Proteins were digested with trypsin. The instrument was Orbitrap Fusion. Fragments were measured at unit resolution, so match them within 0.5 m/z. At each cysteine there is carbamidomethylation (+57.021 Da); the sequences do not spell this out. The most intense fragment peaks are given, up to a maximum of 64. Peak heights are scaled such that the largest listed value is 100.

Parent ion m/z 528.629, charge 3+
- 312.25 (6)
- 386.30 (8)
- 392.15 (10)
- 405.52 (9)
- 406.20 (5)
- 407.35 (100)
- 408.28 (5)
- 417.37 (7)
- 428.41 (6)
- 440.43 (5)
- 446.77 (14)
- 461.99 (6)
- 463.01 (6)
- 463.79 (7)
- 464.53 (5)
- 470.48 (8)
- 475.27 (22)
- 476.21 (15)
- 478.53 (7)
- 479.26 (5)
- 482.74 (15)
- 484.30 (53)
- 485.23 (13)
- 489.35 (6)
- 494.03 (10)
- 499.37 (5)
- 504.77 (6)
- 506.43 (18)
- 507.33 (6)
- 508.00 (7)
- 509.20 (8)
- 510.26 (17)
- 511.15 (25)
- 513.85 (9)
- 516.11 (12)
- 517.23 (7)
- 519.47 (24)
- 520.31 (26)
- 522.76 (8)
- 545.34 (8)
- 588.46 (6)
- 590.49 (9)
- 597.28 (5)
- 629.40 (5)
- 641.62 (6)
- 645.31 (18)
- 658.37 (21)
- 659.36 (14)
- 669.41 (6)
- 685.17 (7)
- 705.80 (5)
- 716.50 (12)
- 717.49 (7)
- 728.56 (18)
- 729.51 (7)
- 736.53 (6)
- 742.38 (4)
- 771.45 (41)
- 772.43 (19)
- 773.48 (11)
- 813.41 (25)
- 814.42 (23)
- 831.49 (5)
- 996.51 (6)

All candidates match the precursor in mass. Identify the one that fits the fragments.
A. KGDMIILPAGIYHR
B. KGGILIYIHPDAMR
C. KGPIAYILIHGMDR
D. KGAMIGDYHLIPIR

Final answer: A, KGDMIILPAGIYHR. Matched b and y ions: 17 for A, 2 for B, 5 for C and 3 for D.

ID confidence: almost certain
Fragment assignments: y2 = 312.25 | y3 = 475.27 | y4 = 588.46 | y5 = 645.31 | y6 = 716.50 | y7 = 813.41 | y7^2 = 407.35 | y8^2 = 463.79 | y9^2 = 520.31 | y13^2 = 728.56 | b5 = 545.34 | b6 = 658.37 | b7 = 771.45 | b7^2 = 386.30 | b9^2 = 470.48 | b10 = 996.51 | p-H2O^3 = 522.76 | b7 isotope = 772.43